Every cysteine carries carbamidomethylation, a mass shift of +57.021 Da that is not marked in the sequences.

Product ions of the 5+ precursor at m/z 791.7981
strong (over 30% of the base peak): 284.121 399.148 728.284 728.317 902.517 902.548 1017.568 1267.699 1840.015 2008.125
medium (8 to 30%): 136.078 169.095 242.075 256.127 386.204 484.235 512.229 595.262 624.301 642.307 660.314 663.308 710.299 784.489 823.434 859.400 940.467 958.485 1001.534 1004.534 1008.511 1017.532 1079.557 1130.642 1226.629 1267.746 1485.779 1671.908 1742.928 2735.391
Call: N[Deamidated]GSITSVQAVYVPADDLTDPAPASVFAHLDATTVLNRK
Confidence in the match: 85%
Close rivals: -
Error: -11.9 ppm
Protein match: ATP synthase subunit beta (atpD, P55988)
Residues: 294-331
Taxon: Helicobacter pylori
Residues the ladder does not order: N1-V7, Q8-A9, Y11-V12, P13-D15, D16-D19, P20-A21, S24-V25, F26-A27, A31-K38
Explained peaks:
- y8, 902.548
- y9, 1017.568
- y10, 1130.642
- y11, 1267.699
- y13, 1485.779
- y15, 1671.908
- y16, 1742.928
- y17, 1840.015
- y19, 2008.125
- y19 2+, 1004.534
- y23 2+, 1226.629
- y26, 2735.391
- b7, 660.314
- b9, 859.400
- b10, 958.485
- b3-H2O, 242.075
- b7-H2O, 642.307
- b10-H2O, 940.467
- internal-PA, 169.095
- internal-PAS, 256.127
- internal-PAD, 284.121
- internal-SVQA, 386.204
- internal-PADD, 399.148
- internal-PADDL, 512.229
- imm Y, 136.078

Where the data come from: Conditions of this sample: organism: Helicobacter pylori. Digestion: trypsin.